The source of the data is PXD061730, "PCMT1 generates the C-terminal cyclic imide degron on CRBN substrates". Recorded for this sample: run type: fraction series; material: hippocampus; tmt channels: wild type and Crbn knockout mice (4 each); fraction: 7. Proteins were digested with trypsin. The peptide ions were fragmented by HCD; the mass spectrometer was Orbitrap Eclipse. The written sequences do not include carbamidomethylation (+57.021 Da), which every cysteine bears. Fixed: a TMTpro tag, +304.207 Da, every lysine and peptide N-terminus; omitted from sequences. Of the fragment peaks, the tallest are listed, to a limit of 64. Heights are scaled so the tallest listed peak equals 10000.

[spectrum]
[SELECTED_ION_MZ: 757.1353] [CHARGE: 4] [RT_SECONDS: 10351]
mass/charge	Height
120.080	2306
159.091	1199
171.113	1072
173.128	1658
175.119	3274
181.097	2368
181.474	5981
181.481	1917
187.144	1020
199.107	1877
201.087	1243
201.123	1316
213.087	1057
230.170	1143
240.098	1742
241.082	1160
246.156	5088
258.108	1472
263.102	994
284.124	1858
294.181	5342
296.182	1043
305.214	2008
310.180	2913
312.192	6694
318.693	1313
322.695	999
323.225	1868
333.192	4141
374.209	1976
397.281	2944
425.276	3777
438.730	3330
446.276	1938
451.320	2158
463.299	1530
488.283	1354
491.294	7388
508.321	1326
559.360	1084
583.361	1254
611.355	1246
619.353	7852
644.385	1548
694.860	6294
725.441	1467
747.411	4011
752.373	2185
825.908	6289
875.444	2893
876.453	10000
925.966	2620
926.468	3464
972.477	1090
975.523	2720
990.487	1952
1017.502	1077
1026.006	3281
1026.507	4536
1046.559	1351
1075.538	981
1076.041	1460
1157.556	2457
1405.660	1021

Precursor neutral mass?
The calculation (m/z − 1.00728) × 4 returns 3024.512 Da.

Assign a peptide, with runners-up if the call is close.
WQQEVAETVFDTINAETDRLEAR - 99%

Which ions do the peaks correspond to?
120.080: immonium F | 159.091: immonium W | 171.113: int VA | 173.128: int TV-CO | 175.119: y1 | 201.087: int AE | 201.123: int TV | 240.098: int QE-H2O | 246.156: y2 | 258.108: int QE | 263.102: int FD | 305.214: whole tag | 322.695: y5^2 | 463.299: a1 | 488.283: y4 | 491.294: b1 | 619.353: b2 | 644.385: y5 | 694.860: y12^2 | 747.411: b3 | 752.373: y13^2 | 825.908: y14^2 | 875.444: y15^2 | 876.453: b4 | 925.966: y16^2 | 926.468: y16^2+i | 972.477: y8-NH3 | 975.523: b5 | 990.487: y17^2 | 1017.502: y18-NH3^2 | 1026.006: y18^2 | 1026.507: y18^2+i | 1046.559: b6 | 1075.538: y19^2 | 1076.041: y19^2+i | 1157.556: y10-NH3

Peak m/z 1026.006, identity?
Assignment for m/z 1026.006: y18^2, i.e. the last 18 residues (AETVFDTINAETDRLEAR), charge 2+.

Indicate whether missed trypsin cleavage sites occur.
Cleavage was missed after R19, for a total of 1.

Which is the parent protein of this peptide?
Beta-adrenergic receptor kinase 1 (GRK2, P25098, Homo sapiens), residues 517 to 539; number of other genes with the same peptide: 1.